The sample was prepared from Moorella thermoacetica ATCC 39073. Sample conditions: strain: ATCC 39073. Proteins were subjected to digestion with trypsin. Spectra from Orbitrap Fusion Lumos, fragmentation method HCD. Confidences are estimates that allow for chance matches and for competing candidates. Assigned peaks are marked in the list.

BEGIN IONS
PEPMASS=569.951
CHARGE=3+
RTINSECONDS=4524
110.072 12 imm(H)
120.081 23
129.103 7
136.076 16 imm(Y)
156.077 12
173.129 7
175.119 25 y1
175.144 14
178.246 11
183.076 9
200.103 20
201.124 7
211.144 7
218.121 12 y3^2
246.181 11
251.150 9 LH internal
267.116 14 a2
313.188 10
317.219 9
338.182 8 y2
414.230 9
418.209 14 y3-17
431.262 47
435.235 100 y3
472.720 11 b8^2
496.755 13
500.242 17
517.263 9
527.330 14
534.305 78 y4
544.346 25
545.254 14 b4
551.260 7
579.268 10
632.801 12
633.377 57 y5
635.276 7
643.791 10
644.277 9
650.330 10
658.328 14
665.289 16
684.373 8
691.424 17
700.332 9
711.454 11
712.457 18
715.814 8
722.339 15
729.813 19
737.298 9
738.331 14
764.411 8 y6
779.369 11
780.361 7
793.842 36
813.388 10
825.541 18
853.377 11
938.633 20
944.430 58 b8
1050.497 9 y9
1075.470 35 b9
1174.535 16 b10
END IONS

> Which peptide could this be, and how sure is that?
MYLHIGNDMVVPYR [almost certain]